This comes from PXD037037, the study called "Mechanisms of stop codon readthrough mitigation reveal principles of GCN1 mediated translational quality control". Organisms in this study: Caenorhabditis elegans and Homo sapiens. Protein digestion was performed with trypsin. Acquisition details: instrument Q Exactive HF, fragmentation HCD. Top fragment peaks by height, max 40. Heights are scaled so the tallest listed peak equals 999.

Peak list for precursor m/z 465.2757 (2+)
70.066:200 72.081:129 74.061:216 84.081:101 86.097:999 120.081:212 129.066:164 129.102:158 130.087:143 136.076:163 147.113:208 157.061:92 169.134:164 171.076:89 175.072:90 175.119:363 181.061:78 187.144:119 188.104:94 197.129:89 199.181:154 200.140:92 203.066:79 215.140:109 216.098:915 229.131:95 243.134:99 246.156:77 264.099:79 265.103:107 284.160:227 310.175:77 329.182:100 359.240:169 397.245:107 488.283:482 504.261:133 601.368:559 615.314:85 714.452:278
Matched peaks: 74.061 a1, 86.097 imm. L/I, 175.119 y1, 188.104 a2, 215.140 int. IE-CO, 216.098 b2, 229.131 y2-NH3, 243.134 int. IE, 246.156 y2, 329.182 b3, 359.240 y3, 488.283 y4, 601.368 y5, 714.452 y6
Proposed peptide: TNIIEIAR, probability 0.99
PTMs: none; Formula: C40H72N12O13; Calculated monoisotopic mass: 928.5342 Da; Share of listed intensity explained: 58%; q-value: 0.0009; Neutral mass: 928.537 Da